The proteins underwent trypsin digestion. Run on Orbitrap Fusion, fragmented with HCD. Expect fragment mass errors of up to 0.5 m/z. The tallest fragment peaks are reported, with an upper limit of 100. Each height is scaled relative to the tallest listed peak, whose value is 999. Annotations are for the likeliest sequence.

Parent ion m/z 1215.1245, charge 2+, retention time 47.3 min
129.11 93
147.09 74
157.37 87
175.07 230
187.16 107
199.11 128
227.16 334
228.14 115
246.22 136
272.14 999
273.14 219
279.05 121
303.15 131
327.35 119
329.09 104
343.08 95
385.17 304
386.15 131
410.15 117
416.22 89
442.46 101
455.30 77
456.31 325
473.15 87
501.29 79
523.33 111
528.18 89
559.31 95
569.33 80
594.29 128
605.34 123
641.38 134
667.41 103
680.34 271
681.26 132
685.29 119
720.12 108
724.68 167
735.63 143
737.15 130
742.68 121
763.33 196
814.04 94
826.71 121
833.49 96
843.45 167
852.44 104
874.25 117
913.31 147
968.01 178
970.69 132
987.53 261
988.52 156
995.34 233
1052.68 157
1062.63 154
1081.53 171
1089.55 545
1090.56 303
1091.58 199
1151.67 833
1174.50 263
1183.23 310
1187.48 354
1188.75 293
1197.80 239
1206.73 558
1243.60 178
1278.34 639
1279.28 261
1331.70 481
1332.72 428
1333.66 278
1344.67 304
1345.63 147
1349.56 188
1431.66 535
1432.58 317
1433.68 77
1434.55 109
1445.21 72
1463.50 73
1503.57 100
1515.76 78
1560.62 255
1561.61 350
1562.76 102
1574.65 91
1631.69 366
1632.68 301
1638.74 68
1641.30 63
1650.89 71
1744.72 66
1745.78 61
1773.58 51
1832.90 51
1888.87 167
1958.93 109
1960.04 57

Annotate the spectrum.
{"y2": 272.14, "y13": 1431.66, "y15": 1631.69, "b2": 227.16, "y4": 456.31, "y13 13C": 1432.58, "y12": 1344.67, "y3": 385.17, "y15 13C": 1632.68, "y6": 680.34, "y9": 987.53, "y14": 1560.62, "y1": 175.07, "y11": 1243.60, "y7": 843.45, "y18": 1888.87, "y20++": 1052.68, "y9 13C": 988.52, "y12 13C": 1345.63, "y6 13C": 681.26, "a2": 199.11, "b7": 685.29, "b5-H2O": 523.33, "b9-NH3": 852.44, "b7-H2O": 667.41, "y16": 1744.72, "y16 13C": 1745.78}

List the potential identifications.
LLVNTGSLAESTQQSGYSHAIPR
Confidence: 0.99